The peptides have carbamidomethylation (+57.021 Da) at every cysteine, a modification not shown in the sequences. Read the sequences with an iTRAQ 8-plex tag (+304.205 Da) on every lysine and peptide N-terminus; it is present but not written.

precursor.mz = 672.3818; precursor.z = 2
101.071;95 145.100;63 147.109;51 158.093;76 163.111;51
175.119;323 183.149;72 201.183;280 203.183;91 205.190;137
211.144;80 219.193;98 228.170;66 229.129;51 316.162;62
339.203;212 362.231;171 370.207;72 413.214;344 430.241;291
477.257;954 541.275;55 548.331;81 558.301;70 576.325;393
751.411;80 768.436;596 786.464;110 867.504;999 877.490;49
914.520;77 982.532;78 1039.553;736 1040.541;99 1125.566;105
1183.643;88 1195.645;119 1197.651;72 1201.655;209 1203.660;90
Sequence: GDVPLQPSAR (secure)
Calculated monoisotopic mass: 1342.7512 Da
Precursor error: -1.6 ppm
Matched intensity: 68%
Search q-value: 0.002
Taxon: Capra hircus
Order not shown by the fragments: P4-L5, P7-A9
Marked peaks: 101.07 [imm(Q)]; 158.09 [y1-NH3]; 175.12 [y1]; 183.15 [internal PL-CO]; 211.14 [internal PL]; 229.13 [y2-NH3]; 316.16 [y3-NH3]; 339.20 [internal PLQ]; 362.23 [b1]; 413.21 [y4-NH3]; 430.24 [y4]; 477.26 [b2]; 541.28 [y5-NH3]; 548.33 [a3]; 558.30 [y5]; 576.33 [b3]; 751.41 [y7-NH3]; 768.44 [y7]; 786.46 [b5]; 867.50 [y8]; 914.52 [b6]; 982.53 [y9]

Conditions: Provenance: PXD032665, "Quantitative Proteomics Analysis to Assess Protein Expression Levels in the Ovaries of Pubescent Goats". The material is from Capra hircus. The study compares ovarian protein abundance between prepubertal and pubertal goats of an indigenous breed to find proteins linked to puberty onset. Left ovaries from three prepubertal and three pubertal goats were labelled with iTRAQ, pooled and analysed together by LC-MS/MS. Recorded for this sample: strain: Anhui white goat; material: ovary; itraq mix: prepubertal and pubertal ovaries. The protease used was trypsin. MS instrument: Q Exactive HF.